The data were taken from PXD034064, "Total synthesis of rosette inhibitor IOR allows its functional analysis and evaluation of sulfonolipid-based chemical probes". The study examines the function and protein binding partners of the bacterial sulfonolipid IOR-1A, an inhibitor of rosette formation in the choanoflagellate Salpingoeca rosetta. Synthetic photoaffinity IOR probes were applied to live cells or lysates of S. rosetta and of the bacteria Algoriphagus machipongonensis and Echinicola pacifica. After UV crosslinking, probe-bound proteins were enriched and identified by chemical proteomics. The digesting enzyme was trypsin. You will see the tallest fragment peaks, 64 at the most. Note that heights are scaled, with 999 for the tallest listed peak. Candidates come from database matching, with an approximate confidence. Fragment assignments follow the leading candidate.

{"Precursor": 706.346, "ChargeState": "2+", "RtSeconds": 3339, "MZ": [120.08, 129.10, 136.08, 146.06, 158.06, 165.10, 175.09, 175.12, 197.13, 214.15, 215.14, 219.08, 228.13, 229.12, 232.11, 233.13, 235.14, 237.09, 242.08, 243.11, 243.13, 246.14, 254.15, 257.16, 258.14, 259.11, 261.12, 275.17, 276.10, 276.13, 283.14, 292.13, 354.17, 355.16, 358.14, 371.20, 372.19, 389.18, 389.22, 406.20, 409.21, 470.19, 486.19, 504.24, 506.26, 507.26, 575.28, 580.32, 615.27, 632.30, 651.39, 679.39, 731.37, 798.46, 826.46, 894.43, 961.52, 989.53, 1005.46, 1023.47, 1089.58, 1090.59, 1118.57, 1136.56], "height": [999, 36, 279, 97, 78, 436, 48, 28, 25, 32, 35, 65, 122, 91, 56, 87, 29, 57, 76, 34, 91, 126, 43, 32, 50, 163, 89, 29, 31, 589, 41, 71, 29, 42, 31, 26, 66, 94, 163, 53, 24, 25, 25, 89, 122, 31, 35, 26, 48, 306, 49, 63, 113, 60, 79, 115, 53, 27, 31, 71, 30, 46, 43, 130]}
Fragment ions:
mz,ion
120.08,imm(F)
129.10,y1-H2O
136.08,imm(Y)
215.14,int LE-CO
228.13,int VGA
243.11,int NQ
243.13,int LE
257.16,y2-H2O
258.14,y2-NH3
259.11,b2-NH3
275.17,y2
276.13,b2
358.14,int DNQ
372.19,b3-NH3
406.20,int LEY
504.24,y4
575.28,y5
615.27,y6-NH3
632.30,y6
731.37,y7
894.43,y8
1023.47,b9
1136.56,y10
Putative peptide: FQLEYVGADNQK 0.99
Molecular formula: C63H94N16O21; Cleavages seen: 8 of 11; Protein match: Threonine--tRNA ligase (thrS, A0A918Q643); Protein positions: 504-515; Protein's organism: Echinicola pacifica; Residues the ladder does not order: F1-Q2, L3-E4, Q11-K12